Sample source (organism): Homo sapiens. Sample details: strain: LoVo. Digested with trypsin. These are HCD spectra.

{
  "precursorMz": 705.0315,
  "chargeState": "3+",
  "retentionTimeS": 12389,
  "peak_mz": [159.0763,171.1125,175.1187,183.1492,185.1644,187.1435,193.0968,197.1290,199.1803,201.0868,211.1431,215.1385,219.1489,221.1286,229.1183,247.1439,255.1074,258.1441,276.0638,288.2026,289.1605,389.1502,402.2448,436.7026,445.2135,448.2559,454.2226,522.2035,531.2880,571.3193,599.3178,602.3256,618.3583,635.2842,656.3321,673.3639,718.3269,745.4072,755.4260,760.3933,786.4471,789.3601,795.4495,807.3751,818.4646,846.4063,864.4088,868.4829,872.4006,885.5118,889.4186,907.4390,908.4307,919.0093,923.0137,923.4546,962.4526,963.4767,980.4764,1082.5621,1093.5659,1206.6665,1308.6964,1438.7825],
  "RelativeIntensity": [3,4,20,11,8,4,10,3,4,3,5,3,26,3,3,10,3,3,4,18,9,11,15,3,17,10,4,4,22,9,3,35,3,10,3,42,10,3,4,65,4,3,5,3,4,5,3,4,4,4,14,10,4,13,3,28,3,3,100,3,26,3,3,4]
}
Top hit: FVC[Carbamidomethyl]DLK[Carbamyl]TLIGYSAAELNR (highly likely)
Molecular formula: C93H149N25O29S; Calculated monoisotopic mass: 2112.0674 Da; Intensity explained: 73%; Bonds covered: 14 of 17; Source protein: GA-binding protein alpha chain (GABPA, Q06546); Protein's organism: Homo sapiens
Marked peaks:
ion	m/z
y9+	980.4764
y7+	760.3933
y6+	673.3639
y5+	602.3256
y8+	923.4546
a2+	219.1489
y10+	1093.5659
y4+	531.2880
y1+	175.1187
b7-H2O++	445.2135
y3+	402.2448
b7-H2O+	889.4186
internal C[Carbamidomethyl]DL	389.1502
b5+	635.2842
b7+	907.4390
b2+	247.1439
y2+	289.1605
b4+	522.2035
internal C[Carbamidomethyl]D	276.0638
internal IG	171.1125
b7++	454.2226
internal TL-CO	187.1435
internal TL	215.1385
b6-NH3+	789.3601
internal SA	159.0763
y9-H2O+	962.4526
internal AE	201.0868
y6-NH3+	656.3321
internal DL	229.1183
internal TL-H2O	197.1290